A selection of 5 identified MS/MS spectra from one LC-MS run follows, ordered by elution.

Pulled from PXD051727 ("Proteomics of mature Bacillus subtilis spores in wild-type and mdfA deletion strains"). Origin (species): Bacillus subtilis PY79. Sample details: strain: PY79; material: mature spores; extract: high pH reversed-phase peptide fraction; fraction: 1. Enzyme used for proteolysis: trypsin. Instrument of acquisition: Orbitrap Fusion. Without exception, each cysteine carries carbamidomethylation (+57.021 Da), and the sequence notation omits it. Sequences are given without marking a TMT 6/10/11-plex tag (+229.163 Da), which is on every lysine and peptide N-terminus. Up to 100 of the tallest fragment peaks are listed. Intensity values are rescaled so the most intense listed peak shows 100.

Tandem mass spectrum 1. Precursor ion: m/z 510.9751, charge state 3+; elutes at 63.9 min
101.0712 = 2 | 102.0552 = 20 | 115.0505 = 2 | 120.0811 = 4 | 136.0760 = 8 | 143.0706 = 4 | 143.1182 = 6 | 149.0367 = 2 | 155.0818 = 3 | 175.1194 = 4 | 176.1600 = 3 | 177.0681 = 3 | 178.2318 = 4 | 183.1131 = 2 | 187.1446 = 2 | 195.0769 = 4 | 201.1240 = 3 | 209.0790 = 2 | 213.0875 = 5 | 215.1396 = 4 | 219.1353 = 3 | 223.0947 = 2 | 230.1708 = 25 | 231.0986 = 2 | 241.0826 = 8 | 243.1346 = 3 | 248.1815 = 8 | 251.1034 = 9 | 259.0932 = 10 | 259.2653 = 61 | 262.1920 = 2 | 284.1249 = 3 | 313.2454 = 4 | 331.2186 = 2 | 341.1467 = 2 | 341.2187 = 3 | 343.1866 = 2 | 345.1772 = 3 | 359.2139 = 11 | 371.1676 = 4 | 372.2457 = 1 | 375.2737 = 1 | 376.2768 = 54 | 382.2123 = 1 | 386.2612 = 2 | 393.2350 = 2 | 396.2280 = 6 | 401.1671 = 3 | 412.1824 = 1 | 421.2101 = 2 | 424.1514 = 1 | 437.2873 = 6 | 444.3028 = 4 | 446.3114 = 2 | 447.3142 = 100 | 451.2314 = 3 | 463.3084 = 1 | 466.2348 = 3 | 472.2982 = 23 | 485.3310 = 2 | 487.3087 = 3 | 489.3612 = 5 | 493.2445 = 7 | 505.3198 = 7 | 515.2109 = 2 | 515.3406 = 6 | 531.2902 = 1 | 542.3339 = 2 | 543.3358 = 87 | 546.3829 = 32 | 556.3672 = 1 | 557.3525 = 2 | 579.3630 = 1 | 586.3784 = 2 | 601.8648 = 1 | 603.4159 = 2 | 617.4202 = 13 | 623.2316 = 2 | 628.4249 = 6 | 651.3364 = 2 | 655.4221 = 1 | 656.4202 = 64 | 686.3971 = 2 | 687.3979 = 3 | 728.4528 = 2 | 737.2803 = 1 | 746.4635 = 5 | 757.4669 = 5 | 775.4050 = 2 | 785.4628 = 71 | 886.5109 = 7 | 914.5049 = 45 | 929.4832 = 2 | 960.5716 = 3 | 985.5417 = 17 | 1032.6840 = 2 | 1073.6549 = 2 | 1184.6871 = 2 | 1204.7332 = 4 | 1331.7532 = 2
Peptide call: ELAIEEAVAK - almost certain, 99%
Theoretical neutral mass: 1529.9071 Da
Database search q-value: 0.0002
Species: Bacillus subtilis
Annotation:
  447.3142 y2
  543.3358 b3
  785.4628 b5
  656.4202 b4
  376.2768 y1
  914.5049 b6
  546.3829 y3
  230.1708 whole tag
  472.2982 b2
  102.0552 immonium E
  985.5417 b7
  617.4202 y4
  359.2139 b1
  259.0932 internal EE
  241.0826 internal EE-H2O
  886.5109 a6
  515.3406 a3
  628.4249 a4
  746.4635 y5
  757.4669 a5
  444.3028 a2
  215.1396 internal IE-CO
  243.1346 internal IE
  728.4528 y5-H2O
  331.2186 a1
  231.0986 internal EE-CO

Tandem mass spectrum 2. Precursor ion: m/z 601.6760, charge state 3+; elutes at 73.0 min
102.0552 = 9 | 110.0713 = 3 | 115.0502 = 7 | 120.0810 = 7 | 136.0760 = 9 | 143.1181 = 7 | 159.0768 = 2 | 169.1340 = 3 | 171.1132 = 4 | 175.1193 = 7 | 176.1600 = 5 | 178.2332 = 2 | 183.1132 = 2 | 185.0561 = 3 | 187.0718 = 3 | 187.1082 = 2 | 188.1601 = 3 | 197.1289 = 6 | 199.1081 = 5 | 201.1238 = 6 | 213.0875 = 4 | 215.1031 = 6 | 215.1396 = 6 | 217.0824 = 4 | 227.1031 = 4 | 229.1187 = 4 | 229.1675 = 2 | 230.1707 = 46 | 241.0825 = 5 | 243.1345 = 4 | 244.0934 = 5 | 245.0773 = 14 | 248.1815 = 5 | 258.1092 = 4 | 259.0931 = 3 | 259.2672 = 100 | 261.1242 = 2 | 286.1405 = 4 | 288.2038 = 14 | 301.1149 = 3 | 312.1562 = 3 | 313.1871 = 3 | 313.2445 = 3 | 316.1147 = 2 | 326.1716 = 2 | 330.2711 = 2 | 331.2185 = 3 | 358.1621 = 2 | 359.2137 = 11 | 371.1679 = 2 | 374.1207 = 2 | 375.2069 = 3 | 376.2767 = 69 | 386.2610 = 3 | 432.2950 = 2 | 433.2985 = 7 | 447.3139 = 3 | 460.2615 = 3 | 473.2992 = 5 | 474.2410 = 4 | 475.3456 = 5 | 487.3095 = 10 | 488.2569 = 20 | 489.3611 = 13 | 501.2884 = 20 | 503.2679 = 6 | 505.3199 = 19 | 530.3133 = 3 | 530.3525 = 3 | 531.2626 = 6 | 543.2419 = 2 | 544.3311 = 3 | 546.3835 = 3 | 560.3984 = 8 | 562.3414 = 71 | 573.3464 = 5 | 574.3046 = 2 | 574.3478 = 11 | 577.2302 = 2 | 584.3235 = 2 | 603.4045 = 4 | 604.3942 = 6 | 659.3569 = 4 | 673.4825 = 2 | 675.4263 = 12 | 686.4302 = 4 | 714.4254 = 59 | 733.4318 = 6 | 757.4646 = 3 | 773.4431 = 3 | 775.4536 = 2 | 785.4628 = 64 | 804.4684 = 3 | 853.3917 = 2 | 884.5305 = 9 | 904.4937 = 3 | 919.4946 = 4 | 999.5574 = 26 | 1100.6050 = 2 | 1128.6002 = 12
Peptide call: EELLAVDEIGEK - almost certain, 99%
Theoretical neutral mass: 1802.0079 Da
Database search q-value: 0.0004
Species: Bacillus subtilis
Annotation:
  562.3414 y3
  376.2767 y1
  785.4628 b5
  714.4254 b4
  230.1707 whole tag
  999.5574 b7
  488.2569 b2
  505.3199 y2
  245.0773 internal DE
  1128.6002 b8
  675.4263 y4
  359.2137 b1
  487.3095 y2-H2O
  102.0552 immonium E
  884.5305 b6
  143.1181 internal AV-CO
  215.1396 internal EL-CO
  215.1031 internal VD
  573.3464 a3
  217.0824 internal DE-CO
  919.4946 y6
  686.4302 a4
  171.1132 internal AV
  286.1405 internal AVD
  243.1345 internal EL
  460.2615 a2
  544.3311 y3-H2O
  804.4684 y5
  331.2185 a1
  757.4646 a5
  187.0718 internal GE
  358.1621 internal DEI
  1100.6050 a8
  187.1082 internal VD-CO
  159.0768 internal GE-CO

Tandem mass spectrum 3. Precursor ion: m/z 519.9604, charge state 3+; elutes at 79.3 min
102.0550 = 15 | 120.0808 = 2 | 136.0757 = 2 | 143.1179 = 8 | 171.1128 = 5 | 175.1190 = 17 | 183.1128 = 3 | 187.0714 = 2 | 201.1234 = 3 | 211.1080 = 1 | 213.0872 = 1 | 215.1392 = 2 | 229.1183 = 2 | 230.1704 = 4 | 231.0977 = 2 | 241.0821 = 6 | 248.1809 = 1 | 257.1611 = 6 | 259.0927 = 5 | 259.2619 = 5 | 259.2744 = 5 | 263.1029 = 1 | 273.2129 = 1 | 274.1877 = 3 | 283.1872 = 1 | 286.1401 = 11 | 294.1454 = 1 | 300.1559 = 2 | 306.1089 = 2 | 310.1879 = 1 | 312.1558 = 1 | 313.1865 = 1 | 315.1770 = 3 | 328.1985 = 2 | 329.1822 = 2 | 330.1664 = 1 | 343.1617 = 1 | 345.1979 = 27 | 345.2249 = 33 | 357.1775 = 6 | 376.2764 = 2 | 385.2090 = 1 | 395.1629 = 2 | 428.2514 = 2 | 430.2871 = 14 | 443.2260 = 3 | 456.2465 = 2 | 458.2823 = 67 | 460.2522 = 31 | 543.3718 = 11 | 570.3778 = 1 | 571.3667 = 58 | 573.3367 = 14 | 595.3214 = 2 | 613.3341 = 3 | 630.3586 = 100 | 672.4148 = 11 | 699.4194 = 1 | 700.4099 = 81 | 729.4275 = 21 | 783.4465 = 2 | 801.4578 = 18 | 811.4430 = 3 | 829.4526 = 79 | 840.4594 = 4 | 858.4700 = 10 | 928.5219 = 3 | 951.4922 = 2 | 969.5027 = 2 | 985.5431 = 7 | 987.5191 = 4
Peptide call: DLIEEVGLDAVR - almost certain, 99%
Theoretical neutral mass: 1556.8613 Da
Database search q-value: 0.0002
Species: Bacillus subtilis
Annotation:
  630.3586 y6
  700.4099 b4
  829.4526 b5
  458.2823 b2
  571.3667 b3
  345.2249 y3
  460.2522 y4
  345.1979 b1
  729.4275 y7
  801.4578 a5
  175.1190 y1
  102.0550 immonium E
  430.2871 a2
  573.3367 y5
  543.3718 a3
  672.4148 a4
  286.1401 internal EVG
  858.4700 y8
  143.1179 internal GL-CO
  985.5431 b7
  357.1775 internal GLDA
  241.0821 internal EE-H2O
  257.1611 y2-NH3
  259.0927 internal EE
  171.1128 internal GL
  230.1704 whole tag
  987.5191 y9
  840.4594 y8-H2O
  443.2260 y4-NH3
  811.4430 b5-H2O
  201.1234 internal EV-CO
  613.3341 y6-NH3
  928.5219 b6
  274.1877 y2
  328.1985 y3-NH3
  187.0714 internal DA
  969.5027 y9-H2O
  231.0977 internal EE-CO
  300.1559 internal LDA
  229.1183 internal EV
  385.2090 internal VGLD
  211.1080 internal EV-H2O

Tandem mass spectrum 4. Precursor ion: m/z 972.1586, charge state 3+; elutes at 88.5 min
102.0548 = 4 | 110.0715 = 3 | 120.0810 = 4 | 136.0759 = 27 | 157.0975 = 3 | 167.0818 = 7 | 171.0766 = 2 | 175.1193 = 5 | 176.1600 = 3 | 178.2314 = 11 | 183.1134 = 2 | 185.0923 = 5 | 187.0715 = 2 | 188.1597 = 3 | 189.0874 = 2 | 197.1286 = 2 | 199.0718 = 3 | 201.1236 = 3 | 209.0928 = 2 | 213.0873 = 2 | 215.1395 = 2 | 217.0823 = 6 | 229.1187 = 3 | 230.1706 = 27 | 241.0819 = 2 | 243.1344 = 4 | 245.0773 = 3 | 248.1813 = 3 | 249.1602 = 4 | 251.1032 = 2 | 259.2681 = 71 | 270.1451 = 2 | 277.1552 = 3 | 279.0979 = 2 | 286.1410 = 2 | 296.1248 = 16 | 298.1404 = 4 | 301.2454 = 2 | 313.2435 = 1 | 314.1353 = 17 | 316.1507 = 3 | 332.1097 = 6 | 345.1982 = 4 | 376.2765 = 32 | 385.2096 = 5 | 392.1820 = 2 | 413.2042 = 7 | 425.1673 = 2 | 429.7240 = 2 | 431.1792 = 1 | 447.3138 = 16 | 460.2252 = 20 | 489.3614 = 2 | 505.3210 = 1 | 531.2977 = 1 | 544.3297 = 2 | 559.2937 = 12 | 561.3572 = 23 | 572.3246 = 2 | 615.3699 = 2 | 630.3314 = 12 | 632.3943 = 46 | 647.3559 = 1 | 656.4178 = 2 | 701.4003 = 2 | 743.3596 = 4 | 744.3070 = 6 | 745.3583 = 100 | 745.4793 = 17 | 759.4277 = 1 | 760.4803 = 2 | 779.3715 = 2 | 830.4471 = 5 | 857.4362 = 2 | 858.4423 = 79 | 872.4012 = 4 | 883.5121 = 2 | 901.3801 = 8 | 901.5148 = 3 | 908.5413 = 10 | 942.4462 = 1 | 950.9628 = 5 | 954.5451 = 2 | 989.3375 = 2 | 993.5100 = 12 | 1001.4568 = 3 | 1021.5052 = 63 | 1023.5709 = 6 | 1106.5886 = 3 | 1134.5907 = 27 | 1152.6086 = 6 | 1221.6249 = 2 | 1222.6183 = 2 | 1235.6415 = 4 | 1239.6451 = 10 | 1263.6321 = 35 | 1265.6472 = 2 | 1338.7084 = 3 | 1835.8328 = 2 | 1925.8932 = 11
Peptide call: DDVADLYLEPSEVSEDYIANAK - almost certain, 99%
Theoretical neutral mass: 2913.4537 Da
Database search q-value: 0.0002
Species: Bacillus subtilis
Annotation:
  745.3583 b5
  858.4423 b6
  1021.5052 b7
  632.3943 y4
  1263.6321 b9
  376.2765 y1
  230.1706 whole tag
  1134.5907 b8
  136.0759 immonium Y
  561.3572 y3
  460.2252 b2
  314.1353 internal EPS
  745.4793 y5
  296.1248 internal EPS-H2O
  447.3138 y2
  993.5100 a7
  559.2937 b3
  630.3314 b4
  1239.6451 y9
  908.5413 y6
  167.0818 internal PS-H2O
  413.2042 internal PSEV
  332.1097 internal SED
  1152.6086 y8
  217.0823 internal SE
  1023.5709 y7
  185.0923 internal PS
  830.4471 a6
  1235.6415 a9
  249.1602 internal LY-CO
  102.0548 immonium E
  345.1982 b1
  298.1404 internal SEV-H2O
  243.1344 internal LE
  199.0718 internal SE-H2O
  245.0773 internal ED
  229.1187 internal DL
  1338.7084 y10
  157.0975 internal PS-CO
  277.1552 internal LY
  201.1236 internal DL-CO
  1106.5886 a8
  316.1507 internal SEV
  544.3297 y3-NH3
  215.1395 internal LE-CO
  251.1032 internal DY-CO
  1222.6183 y9-NH3
  615.3699 y4-NH3
  189.0874 internal SE-CO
  392.1820 internal DLY
  1221.6249 y9-H2O
  286.1410 internal DVA
  857.4362 y21^3+
  187.0715 internal AD
  279.0979 internal DY
  531.2977 a3
  431.1792 internal VSED

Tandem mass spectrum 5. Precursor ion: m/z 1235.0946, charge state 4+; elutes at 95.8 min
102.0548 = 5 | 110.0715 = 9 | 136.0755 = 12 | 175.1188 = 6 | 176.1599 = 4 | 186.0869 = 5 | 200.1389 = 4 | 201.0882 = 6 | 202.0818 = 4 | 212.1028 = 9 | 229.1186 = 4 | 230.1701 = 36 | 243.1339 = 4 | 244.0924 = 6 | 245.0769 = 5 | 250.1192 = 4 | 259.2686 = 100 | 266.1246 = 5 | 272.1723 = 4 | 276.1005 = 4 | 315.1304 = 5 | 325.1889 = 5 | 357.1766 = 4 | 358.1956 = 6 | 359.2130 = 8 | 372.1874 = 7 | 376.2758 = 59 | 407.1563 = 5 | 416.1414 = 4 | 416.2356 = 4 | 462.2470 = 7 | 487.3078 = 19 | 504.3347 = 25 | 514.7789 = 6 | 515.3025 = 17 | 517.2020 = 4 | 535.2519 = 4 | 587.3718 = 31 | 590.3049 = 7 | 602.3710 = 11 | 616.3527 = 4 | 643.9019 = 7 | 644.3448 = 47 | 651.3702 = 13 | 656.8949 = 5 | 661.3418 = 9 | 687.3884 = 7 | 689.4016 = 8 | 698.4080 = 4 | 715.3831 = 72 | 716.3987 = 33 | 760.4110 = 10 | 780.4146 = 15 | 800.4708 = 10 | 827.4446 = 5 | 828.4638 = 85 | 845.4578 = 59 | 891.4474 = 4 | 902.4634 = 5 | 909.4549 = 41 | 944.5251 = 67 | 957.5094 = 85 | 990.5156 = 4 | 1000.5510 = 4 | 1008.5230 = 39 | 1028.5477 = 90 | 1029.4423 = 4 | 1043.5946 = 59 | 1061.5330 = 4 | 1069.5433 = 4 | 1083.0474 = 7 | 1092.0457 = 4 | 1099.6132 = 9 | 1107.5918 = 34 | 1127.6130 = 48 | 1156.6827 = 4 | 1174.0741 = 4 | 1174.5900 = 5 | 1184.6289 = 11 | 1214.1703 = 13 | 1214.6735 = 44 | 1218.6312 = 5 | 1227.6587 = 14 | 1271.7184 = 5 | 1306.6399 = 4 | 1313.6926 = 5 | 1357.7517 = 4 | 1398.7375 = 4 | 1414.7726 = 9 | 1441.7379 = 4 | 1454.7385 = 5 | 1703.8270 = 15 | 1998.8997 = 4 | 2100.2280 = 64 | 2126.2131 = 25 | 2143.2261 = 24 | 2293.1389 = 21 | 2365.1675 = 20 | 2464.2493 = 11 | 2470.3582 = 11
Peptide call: EGVEAIEAVGQEFDPNLHQAVM[+15.9949]QAEDENYGSNIVVEEM[+15.9949]QK - almost certain, 99%
Theoretical neutral mass: 4936.3425 Da
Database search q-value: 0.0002
Species: Bacillus subtilis
Annotation:
  1028.5477 b8
  957.5094 b7
  828.4638 b6
  715.3831 b5
  944.5251 y6-CH4SO
  845.4578 y5-CH4SO
  376.2758 y1
  1043.5946 y7-CH4SO
  1127.6130 b9
  644.3448 b4
  909.4549 y5
  1008.5230 y6
  230.1701 whole tag
  1107.5918 y7
  587.3718 y3-CH4SO
  504.3347 y2
  2293.1389 b19
  487.3078 a3
  515.3025 b3
  1703.8270 b14
  780.4146 y4
  651.3702 y3
  136.0755 immonium Y
  1184.6289 b10
  800.4708 a6
  110.0715 immonium H
  1414.7726 y11-CH4SO
  1099.6132 a9
  661.3418 internal PNLHQA
  212.1028 internal PN
  359.2130 b1
  590.3049 internal PNLHQ
  372.1874 internal GSNI
  1083.0474 b18^2+
  462.2470 internal PNLH
  687.3884 a5
  244.0924 internal EN
  201.0882 internal EA
  325.1889 internal PNL
  186.0869 internal GQ
  407.1563 internal ENY
  266.1246 internal HQ
  315.1304 internal GQE
  102.0548 immonium E
  245.0769 internal ED
  1000.5510 a8
  229.1186 internal VE
  1441.7379 b12
  1174.0741 b20-NH3^2+
  276.1005 internal M[+15.9949]Q
  990.5156 y6-H2O
  202.0818 internal SN
  616.3527 a4
  1156.6827 y8-CH4SO
  1357.7517 y10-CH4SO
  416.2356 b2
  357.1766 internal GVEA
  891.4474 y5-H2O
  243.1339 internal IE